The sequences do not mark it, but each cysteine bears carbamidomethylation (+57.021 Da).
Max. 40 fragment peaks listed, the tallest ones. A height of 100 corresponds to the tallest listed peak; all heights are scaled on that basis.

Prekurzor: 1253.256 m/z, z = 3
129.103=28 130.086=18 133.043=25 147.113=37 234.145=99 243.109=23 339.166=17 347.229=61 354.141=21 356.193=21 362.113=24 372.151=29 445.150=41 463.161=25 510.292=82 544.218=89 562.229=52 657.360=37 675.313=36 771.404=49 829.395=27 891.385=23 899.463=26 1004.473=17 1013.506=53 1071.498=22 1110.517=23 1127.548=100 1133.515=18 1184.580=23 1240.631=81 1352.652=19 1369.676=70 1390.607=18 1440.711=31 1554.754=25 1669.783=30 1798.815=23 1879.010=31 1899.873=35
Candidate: NSCTVITDLEEQLNQLTEDNAELNNQNFYLSK
P(correct): 0.99
Modifications: only the fixed ones
Molecular formula: C158H249N43O61S
Monoisotopic mass: 3756.7425 Da
Matched intensity: 90%
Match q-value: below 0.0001
Species: Homo sapiens
Neutral mass: 3756.746 Da
Order taken from the database: N1-C3, T7-D8, E11-Q12, L13-L16
Peak annotations: y1-H2O (129.103); y1-NH3 (130.086); immonium C(cam) (133.043); y1 (147.113); y2 (234.145); internal NQ (243.109); y3 (347.229); internal QLN (356.193); b3 (362.113); b4-H2O (445.150); b4 (463.161); y4 (510.292); b5-H2O (544.218); b5 (562.229); y5 (657.360); b6 (675.313); y6 (771.404); b8 (891.385); y7 (899.463); b9 (1004.473); y8 (1013.506); y9-NH3 (1110.517); y9 (1127.548); b10 (1133.515); y20²⁺ (1184.580); y10 (1240.631); y11-NH3 (1352.652); y11 (1369.676); b12 (1390.607); y12 (1440.711); y13 (1554.754); y14 (1669.783); y15 (1798.815); y16 (1899.873)

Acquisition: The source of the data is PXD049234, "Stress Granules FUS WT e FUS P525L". The specimen is from Homo sapiens. Sample conditions: material: stress granule immunoprecipitate; genotype: FUS P525L; treatment: anti-GFP pull-down (GFP-G3BP1); stress: sodium arsenite 0.5 mM. The digestion used trypsin. The mass spectrometer used was Orbitrap Exploris 480, with HCD as the fragmentation method.